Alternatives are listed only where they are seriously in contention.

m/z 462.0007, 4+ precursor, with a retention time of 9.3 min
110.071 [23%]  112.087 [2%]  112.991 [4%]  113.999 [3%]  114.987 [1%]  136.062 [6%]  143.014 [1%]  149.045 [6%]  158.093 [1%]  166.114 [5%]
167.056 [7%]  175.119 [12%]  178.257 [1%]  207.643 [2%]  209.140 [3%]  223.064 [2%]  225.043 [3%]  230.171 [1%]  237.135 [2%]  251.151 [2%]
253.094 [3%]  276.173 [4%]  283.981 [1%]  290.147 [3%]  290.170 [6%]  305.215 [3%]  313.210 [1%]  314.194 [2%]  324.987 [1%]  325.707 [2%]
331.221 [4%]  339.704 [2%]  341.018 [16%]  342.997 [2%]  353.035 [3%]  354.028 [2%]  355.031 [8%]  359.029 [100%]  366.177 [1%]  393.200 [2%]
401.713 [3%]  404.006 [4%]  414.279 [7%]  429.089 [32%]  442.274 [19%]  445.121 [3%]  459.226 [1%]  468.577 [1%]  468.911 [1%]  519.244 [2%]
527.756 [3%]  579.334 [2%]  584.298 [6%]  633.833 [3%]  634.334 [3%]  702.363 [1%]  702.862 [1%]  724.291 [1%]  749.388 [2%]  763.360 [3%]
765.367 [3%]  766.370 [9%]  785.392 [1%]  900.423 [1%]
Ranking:
  (tmtpro)-HHVLHDQEVDRR - 99%
Modifications: a TMTpro tag on the N-terminus | Calculated mass: 1843.9726 Da | Intensity explained: 33% | Bonds covered: 8 of 11 | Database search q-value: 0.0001 | From protein: 2-oxoglutarate dehydrogenase-like, mitochondrial (Ogdhl, E9Q7L0) | Residues: 693-704 | Organism: Mus musculus | Observed mass: 1843.974 Da | Stretches of unproven order: Q7-D10
Annotation:
  110.071 imm H
  112.087 imm R-NH3
  158.093 y1-NH3
  166.114 y2²⁺
  175.119 y1
  290.170 b2²⁺
  305.215 intact tag
  313.210 y2-H2O
  314.194 y2-NH3
  331.221 y2
  339.704 b3²⁺
  366.177 LHD internal
  393.200 y6-NH3²⁺
  401.713 y6²⁺
  414.279 a1
  442.274 b1
  459.226 y7²⁺
  468.577 y11³⁺
  468.911 y11³⁺ iso1
  519.244 y8-NH3²⁺
  527.756 y8²⁺
  579.334 b2
  584.298 y9²⁺
  633.833 y10²⁺
  634.334 y10²⁺ iso1
  702.363 y11²⁺
  702.862 y11²⁺ iso1
  785.392 y6-NH3
  900.423 y7-NH3

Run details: Taxon: Mus musculus. Experimental condition: material: heart. The enzyme used for digestion was trypsin. Spectra were acquired by HCD fragmentation; the instrument was Orbitrap Fusion Lumos.